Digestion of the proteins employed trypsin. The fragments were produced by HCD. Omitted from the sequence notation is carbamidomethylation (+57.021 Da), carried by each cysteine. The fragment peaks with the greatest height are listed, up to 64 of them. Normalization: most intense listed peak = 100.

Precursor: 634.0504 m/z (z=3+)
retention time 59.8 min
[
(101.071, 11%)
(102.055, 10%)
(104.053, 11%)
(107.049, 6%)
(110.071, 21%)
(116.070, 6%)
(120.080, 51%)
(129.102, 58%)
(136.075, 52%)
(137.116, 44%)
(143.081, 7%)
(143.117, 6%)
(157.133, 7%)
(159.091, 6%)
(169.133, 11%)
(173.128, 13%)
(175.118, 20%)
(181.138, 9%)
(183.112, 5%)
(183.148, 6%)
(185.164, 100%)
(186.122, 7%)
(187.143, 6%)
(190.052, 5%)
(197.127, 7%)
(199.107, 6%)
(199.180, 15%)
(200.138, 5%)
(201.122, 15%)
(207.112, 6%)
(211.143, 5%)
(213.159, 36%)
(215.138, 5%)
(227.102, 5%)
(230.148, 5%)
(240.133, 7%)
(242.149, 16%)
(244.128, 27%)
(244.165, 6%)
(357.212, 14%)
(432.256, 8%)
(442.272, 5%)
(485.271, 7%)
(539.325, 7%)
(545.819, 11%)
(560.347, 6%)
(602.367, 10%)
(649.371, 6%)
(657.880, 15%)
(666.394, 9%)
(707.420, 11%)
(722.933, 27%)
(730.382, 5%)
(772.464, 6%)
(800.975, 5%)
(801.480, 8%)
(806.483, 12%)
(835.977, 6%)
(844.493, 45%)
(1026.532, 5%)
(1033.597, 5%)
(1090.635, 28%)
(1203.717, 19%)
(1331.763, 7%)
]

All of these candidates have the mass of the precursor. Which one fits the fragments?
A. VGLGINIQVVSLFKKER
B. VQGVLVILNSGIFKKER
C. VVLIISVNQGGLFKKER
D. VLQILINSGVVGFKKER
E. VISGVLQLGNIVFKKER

Answer: E

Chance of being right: 0.99
Annotated peaks:
  175.12 y1+
  432.26 y3+
  560.35 y4+
  707.42 y5+
  806.48 y6+
  1033.60 y8+
  1090.64 y9+
  545.82 y9++
  1203.72 y10+
  602.37 y10++
  1331.76 y11+
  666.39 y11++
  722.93 y12++
  772.46 y13++
  800.98 y14++
  844.49 y15++
  213.16 b2+
  357.21 b4+
  657.88 y11-NH3++
  835.98 y15-NH3++
  185.16 a2+
  173.13 internal IS-CO
  183.11 internal IS-H2O
  201.12 internal IS
  242.15 internal LQ
  244.13 internal SGV
  101.07 immonium Q
  102.06 immonium E
  120.08 immonium F
  801.48 y14++ 13C